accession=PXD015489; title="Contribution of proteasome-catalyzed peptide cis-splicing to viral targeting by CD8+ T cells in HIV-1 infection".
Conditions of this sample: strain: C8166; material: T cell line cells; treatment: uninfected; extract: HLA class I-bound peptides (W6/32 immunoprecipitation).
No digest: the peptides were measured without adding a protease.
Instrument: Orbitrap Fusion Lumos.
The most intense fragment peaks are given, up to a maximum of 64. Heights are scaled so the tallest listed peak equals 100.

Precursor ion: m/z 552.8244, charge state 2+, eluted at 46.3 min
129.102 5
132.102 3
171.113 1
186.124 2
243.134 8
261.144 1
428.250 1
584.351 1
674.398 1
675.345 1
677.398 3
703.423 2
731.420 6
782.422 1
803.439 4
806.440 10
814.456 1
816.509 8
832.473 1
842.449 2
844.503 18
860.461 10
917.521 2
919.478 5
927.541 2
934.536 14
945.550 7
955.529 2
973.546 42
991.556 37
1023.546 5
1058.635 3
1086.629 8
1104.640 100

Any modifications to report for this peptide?
Nope.

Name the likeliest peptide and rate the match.
LGKERFLEL
Confidence in the match: 0.99

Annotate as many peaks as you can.
132.102 -> y(1) | 261.144 -> y(2) | 677.398 -> y(5) | 806.440 -> y(6) | 934.536 -> y(7) | 991.556 -> y(8) | 171.113 -> b(2) | 428.250 -> b(4) | 584.351 -> b(5) | 731.420 -> b(6) | 844.503 -> b(7) | 973.546 -> b(8) | 243.134 -> y(2)-H2O | 955.529 -> b(8)-H2O | 703.423 -> a(6) | 816.509 -> a(7) | 945.550 -> a(8) | 1104.640 -> parent | 186.124 -> GK internal

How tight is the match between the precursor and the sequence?
The theoretical m/z is 552.8242, which gives an error of +0.3 ppm.